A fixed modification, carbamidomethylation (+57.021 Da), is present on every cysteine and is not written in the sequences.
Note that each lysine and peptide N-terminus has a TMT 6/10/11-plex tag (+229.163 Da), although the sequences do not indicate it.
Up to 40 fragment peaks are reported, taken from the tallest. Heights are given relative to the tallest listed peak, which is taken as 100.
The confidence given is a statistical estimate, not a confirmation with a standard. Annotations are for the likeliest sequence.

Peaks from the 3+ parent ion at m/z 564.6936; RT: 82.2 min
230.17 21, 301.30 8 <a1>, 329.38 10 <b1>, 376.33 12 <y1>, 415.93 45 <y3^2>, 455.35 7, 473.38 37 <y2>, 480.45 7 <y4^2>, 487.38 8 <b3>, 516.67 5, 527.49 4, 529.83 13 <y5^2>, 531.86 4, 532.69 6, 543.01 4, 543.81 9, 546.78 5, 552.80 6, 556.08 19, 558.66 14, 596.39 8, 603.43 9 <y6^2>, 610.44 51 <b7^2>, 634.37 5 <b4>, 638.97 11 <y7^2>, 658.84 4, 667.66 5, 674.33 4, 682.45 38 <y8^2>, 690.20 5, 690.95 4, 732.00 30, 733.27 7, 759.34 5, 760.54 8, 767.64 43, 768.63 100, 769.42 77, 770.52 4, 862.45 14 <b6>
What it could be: {"VSAFVEKPK": "confident"}
PTMs: only the fixed ones
Formula: C71[13C]12H137N14[15N]3O19
Precursor error: -0.0 ppm
Explained intensity: 40%
Bond coverage: 8 of 8
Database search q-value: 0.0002
Species: Paratrimastix pyriformis
Residues the ladder does not order: none

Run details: Taxonomy: Paratrimastix pyriformis. The sample: material: cells; tmt channels: differential centrifugation subcellular fractions (LOPIT). The peptides result from digestion with trypsin. Instrument used: Orbitrap Fusion. Fragmentation used: CID. Fragments were measured at unit resolution, so match them within 0.5 m/z.